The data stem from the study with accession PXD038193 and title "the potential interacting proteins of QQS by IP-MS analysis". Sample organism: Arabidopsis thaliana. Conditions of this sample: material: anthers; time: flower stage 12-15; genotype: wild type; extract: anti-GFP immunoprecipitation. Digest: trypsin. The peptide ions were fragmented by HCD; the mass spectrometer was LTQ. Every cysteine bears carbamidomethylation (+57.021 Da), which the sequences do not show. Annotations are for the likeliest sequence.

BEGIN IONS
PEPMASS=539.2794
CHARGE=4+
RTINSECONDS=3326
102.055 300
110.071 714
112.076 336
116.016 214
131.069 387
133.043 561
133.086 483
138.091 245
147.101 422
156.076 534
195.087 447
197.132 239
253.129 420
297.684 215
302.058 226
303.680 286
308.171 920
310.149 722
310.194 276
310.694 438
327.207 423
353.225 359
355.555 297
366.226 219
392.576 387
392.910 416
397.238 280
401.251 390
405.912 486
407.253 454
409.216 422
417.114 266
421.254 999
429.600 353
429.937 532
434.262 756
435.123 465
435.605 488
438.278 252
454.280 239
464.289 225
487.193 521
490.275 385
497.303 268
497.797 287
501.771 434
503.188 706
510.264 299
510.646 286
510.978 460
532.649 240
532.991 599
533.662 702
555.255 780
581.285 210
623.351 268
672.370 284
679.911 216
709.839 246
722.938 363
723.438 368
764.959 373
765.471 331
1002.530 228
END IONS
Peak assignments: {"y1": 156.076, "y2": 253.129, "y3": 310.149, "y4": 409.216, "y5": 510.264, "y6": 623.351, "y9": 1002.530, "y9²⁺": 501.771, "y12²⁺": 672.370, "b2": 195.087, "b3": 308.171, "b4": 421.254, "b5": 581.285, "b12²⁺": 709.839, "Imm-E": 102.055, "Imm-H": 110.071, "Imm-C(cam)": 133.043}
Ranked matches:
* HGIICTEDLIHEILTVGPH (near certain)
Formula: C95H152N26O29S; Theoretical neutral mass: 2153.0939 Da; Share of listed intensity explained: 31%; Backbone bonds with an ion: 13 of 18; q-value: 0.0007; Peptide ends: one end was not made by the enzyme